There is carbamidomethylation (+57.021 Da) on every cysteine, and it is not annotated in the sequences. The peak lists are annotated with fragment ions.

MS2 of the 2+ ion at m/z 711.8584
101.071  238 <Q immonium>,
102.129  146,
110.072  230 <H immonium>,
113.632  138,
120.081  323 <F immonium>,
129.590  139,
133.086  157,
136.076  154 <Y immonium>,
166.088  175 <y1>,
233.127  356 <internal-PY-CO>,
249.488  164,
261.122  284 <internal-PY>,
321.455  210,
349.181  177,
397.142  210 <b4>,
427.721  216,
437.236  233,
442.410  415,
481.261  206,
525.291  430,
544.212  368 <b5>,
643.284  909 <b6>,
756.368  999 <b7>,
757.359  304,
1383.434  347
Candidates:
1. DGSHFVLPYQLF (confidence 90%)
Modified residues: none
Theoretical neutral mass: 1421.6980 Da
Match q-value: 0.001
Protein match: 2',3'-cyclic-nucleotide 2'-phosphodiesterase/3'-nucleotidase (HMPREF9195_00555, A0AA87TFS9)
Protein positions: 186-197
Observed mass: 1421.702 Da
Order not shown by the fragments: D1-H4, P8-L11

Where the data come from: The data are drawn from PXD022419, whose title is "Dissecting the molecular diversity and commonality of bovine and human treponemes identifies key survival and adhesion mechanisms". Recorded for this sample: material: cell pellet. Digestion was done with trypsin. Analysis was carried out on Q Exactive.